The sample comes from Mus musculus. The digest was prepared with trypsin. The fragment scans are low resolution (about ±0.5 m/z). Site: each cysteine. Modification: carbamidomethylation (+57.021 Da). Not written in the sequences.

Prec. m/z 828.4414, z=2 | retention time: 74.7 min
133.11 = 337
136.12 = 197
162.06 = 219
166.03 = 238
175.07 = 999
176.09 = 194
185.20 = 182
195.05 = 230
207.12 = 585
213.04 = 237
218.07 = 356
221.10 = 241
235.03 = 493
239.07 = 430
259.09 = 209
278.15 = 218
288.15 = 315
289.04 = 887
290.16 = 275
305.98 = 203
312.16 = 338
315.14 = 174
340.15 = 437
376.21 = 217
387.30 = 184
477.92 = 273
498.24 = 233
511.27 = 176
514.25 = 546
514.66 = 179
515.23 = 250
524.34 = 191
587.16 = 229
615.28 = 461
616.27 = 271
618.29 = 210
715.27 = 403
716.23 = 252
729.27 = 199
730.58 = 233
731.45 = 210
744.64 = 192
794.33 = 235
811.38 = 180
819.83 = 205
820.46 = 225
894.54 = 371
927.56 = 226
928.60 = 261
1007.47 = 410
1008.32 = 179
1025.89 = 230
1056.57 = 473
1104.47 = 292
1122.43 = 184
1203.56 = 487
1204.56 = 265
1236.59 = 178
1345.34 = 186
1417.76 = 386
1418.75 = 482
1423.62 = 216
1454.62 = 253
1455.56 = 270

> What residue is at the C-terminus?
Arginine (R).

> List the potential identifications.
HTTIFEVLPEKADR (99%)

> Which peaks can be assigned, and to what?
175.07 → y1
290.16 → y2
618.29 → y5
715.27 → y6
927.56 → y8
1056.57 → y9
1203.56 → y10
1417.76 → y12
239.07 → b2
340.15 → b3
729.27 → b6
221.10 → b2-H2O
312.16 → a3
1204.56 → y10+i

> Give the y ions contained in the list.
y1, y2, y5, y6, y8, y9, y10 and y12.